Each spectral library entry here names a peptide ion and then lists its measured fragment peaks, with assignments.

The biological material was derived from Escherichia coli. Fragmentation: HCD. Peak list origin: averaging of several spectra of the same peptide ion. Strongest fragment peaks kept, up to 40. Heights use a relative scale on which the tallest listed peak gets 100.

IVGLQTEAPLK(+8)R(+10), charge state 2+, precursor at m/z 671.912
90.0948 34
101.0710 38 [imm Q]
102.0550 20 [imm E]
110.0713 28
120.0807 15
129.1020 13
136.0754 16
137.1162 48
143.1176 35 [GL-28 internal]
171.1124 18 [GL internal]
183.1124 23
183.1488 17 [PL-28 internal]
185.1269 76 [y1]
185.1645 100 [a2]
199.1074 14
211.1437 11 [PL internal]
212.1024 11
213.1593 48 [b2]
227.1022 11
270.1805 77 [b3]
299.1707 11 [GLQ internal]
303.2119 10
347.2524 15 [PLK(+8) internal]
355.2694 11
471.7768 11 [y8-18^2]
513.3485 20
531.3723 49 [y4]
540.2903 16
587.3239 11
602.4091 76 [y5]
731.4513 38 [y6]
770.3798 25
832.4989 89 [y7]
841.3551 17
869.4470 15
930.4787 14
942.5444 19 [y8-18]
943.5337 24 [y8-17]
960.5571 55 [y8]
1130.6624 69 [y10]
Estimated confidence: 99%

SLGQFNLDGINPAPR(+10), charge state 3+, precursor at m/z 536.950
101.0710 15 [imm Q]
120.0806 44 [imm F]
127.0864 18
129.0655 10
136.0754 10
137.1161 10
141.1018 14
143.0789 10
143.1174 15
155.0810 45
167.1032 11
173.1280 79 [a2]
175.1184 10
185.1268 41 [y1]
185.1643 18
186.0867 20 [GQ internal]
201.1228 28 [b2]
212.1023 10 [NP internal]
213.1590 13
219.1497 11
225.6379 11 [y4^2]
226.1179 10
230.6301 17
243.1333 12
244.6275 10
257.1597 11
262.1178 12 [FN internal]
264.1555 61
265.6326 17
266.1128 9
268.1647 30
282.1791 36 [y2]
353.2161 18 [y3]
450.2684 100 [y4]
547.2846 10 [y5-17]
558.3343 28
564.3113 43 [y5]
671.4179 10
707.4415 28
734.4157 17 [y7]
Estimated confidence: 99%

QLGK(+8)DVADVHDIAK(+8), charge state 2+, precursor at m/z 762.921
90.0949 60
101.0712 12 [a1]
110.0714 93 [imm H]
129.0659 13
129.1022 25
136.0757 10
137.1034 15
137.1163 100 [y1-18]
141.0658 10
155.0814 14
155.1269 26 [y1]
167.0927 11
185.1276 10 [IA internal]
194.1377 42 [GK(+8) internal]
196.1443 41
197.1284 44
214.1548 43 [a2]
224.1391 19 [b2-18]
225.1232 11 [b2-17]
226.1639 30 [y2]
237.1342 12 [VH internal]
253.0928 45 [HD internal]
339.2477 15 [y3]
366.1768 11 [HDI internal]
454.2748 18 [y4]
467.1883 13 [DVHD internal]
515.2694 10
533.2802 30 [b5-17]
538.2253 22
584.7948 31 [b11-18^2]
585.2896 39 [b11-17^2]
591.3335 22 [y5]
690.4022 16 [y6]
752.3193 18
817.4287 15 [b8-18]
818.4163 13 [b8-17]
876.4653 15 [y8]
945.4495 11
975.5334 10 [y9]
1090.5590 11 [y10]
Estimated confidence: 99%